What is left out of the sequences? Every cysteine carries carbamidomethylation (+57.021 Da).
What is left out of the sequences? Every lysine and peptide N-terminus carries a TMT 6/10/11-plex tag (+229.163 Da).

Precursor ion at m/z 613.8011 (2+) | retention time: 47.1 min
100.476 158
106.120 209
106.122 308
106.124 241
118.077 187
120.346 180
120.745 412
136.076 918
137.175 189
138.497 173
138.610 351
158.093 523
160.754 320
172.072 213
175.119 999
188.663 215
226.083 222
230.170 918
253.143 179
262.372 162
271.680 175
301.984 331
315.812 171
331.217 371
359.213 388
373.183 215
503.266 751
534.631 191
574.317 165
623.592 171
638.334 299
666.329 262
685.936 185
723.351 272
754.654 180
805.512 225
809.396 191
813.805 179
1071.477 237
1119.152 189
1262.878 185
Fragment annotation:
175.119	y1
359.213	b1
503.266	b3
666.329	b4
723.351	b5
158.093	y1-NH3
373.183	y3-NH3
331.217	a1
638.334	a4
136.076	Y immonium
230.170	tag ion
ID: EGSYGNQSR (98%)
Chemical formula: C47[13C]4H80N15[15N]O19; Calculated monoisotopic mass: 1225.5890 Da; Neutral mass: 1225.588 Da

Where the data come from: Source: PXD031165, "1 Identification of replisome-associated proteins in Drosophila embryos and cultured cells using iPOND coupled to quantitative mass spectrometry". The origin of the sample is Drosophila melanogaster. Sample details: material: whole embryos; time: 3-5 h after egg laying (post-MZT); extract: iPOND streptavidin pull-down of EdU-labelled nascent chromatin; multiplexed conditions: EdU pulse and thymidine chase replicates. Enzyme: trypsin. Fragmentation = HCD.